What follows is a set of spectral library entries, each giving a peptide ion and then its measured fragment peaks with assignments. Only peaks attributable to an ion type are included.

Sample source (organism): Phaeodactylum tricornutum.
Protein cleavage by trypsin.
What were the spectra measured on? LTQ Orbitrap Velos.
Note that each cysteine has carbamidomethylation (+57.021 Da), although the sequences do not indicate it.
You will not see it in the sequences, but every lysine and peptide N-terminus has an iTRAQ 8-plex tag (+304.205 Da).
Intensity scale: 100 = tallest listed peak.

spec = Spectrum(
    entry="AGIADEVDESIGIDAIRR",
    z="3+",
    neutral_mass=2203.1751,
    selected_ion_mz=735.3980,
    peaks=[(102.055, 14, "immonium E"), (112.087, 8, "immonium R-17"), (175.119, 53, "y1"), (201.123, 4, "internal-SI"), (245.076, 13, "internal-DE"), (258.174, 100, "y4^2"), (315.686, 5, "y5^2"), (376.246, 44, "b1"), (400.742, 9, "y7^2"), (433.268, 16, "b2"), (457.281, 10, "y8^2"), (498.317, 5, "y4-17"), (500.799, 28, "y9^2"), (515.341, 28, "y4"), (518.357, 12, "a3"), (546.351, 32, "b3"), (556.316, 7, "y10-18^2"), (565.319, 94, "y10^2"), (613.343, 14, "y5-17"), (617.391, 25, "b4"), (622.831, 14, "y11^2"), (630.369, 11, "y5"), (672.367, 17, "y12^2"), (726.431, 4, "y6-17"), (728.372, 9, "y13-17^2"), (729.393, 13, "p-18^3"), (729.728, 24, "p-17^3"), (732.413, 42, "b5"), (782.472, 5, "y7-18"), (783.447, 45, "y7-17"), (794.390, 6, "y14^2"), (800.470, 19, "y7"), (829.920, 29, "y15^2"), (861.459, 44, "b6"), (886.456, 11, "y16^2"), (896.535, 6, "y8-17"), (913.552, 5, "y8"), (914.974, 53, "y17^2"), (960.536, 18, "b7"), (983.567, 11, "y9-17"), (1000.584, 9, "y9"), (1015.536, 14, "b17^2"), (1075.556, 34, "b8"), (1112.598, 9, "y10-17"), (1129.626, 11, "y10"), (1204.598, 8, "b9"), (1227.621, 11, "y11-17"), (1244.673, 9, "y11"), (1273.609, 7, "b10-18"), (1291.646, 10, "b10"), (1689.815, 8, "b14")]
)
Estimated confidence: very strong